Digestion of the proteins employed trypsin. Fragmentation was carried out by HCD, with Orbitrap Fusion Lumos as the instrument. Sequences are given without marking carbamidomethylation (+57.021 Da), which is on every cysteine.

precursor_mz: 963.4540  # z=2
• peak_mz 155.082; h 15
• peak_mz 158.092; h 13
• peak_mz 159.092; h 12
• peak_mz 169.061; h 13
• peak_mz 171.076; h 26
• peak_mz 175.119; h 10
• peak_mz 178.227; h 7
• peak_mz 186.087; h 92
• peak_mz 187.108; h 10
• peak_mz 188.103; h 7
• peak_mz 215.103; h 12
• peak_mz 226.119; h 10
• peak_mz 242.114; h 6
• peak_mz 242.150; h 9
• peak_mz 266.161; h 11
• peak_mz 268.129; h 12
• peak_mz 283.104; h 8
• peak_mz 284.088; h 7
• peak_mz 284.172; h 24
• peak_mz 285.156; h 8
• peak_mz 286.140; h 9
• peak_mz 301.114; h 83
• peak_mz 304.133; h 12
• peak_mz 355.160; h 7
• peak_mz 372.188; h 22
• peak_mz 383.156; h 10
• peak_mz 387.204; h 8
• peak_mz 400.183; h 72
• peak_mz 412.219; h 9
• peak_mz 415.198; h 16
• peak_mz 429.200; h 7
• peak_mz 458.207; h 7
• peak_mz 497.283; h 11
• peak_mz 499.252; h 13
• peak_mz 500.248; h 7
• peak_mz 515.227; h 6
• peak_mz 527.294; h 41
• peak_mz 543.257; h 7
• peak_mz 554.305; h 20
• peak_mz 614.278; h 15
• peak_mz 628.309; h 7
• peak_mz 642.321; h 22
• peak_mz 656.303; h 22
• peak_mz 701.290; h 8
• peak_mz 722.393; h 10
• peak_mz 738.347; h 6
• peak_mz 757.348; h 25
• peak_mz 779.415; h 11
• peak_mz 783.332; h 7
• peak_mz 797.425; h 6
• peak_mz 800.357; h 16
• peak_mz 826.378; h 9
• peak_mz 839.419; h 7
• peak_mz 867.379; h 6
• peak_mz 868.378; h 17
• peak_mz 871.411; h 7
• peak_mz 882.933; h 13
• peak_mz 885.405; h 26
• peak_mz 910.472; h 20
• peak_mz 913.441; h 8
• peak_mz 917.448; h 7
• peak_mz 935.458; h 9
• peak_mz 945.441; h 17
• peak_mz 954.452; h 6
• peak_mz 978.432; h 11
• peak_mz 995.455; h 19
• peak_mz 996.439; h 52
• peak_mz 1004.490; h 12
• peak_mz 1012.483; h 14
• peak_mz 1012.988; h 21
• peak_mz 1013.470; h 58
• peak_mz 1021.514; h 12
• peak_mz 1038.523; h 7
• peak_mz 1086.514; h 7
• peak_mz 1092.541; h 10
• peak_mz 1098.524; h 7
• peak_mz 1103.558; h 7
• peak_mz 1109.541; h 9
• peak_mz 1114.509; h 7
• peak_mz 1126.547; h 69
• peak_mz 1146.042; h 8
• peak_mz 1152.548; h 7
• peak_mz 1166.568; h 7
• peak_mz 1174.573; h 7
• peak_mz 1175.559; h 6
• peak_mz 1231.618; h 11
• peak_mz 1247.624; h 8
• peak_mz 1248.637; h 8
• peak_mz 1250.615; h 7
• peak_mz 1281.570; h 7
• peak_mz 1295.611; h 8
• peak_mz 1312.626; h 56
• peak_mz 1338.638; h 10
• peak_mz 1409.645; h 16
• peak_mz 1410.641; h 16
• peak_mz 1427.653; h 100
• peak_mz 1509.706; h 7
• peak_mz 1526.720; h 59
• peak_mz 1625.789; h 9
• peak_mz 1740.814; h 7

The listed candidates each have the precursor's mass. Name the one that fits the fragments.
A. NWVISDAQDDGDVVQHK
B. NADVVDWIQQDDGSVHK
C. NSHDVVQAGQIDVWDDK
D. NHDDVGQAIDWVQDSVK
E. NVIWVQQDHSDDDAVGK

Choice B, NADVVDWIQQDDGSVHK.

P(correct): 0.99
Fragment assignments: 1427.653 is y12; 186.087 is b2; 301.114 is b3; 400.183 is b4; 1126.547 is y10; 1526.720 is y13; 1013.470 is y9; 1312.626 is y11; 996.439 is y9-NH3; 527.294 is y5; 885.405 is y8; 757.348 is y7; 284.172 is y2; 642.321 is y6; 372.188 is a4; 995.455 is y9-H2O; 868.378 is y8-NH3; 800.357 is b7; 1410.641 is y12-NH3; 1409.645 is y12-H2O; 415.198 is internal DWI; 614.278 is b6; 169.061 is b2-NH3; 499.252 is b5; 158.092 is a2; 159.092 is imm. W; 215.103 is internal DV; 266.161 is y2-H2O; 187.108 is internal SV; 383.156 is b4-NH3; 242.150 is internal IQ; 286.140 is internal ADV; 1625.789 is y14; 283.104 is b3-H2O; 913.441 is b8; 1295.611 is y11-NH3; 284.088 is b3-NH3; 783.332 is b7-NH3; 429.200 is internal DVVD; 543.257 is internal DWIQ; 1740.814 is y15; 500.248 is internal VVDW; 1509.706 is y13-NH3; 954.452 is p-H2O++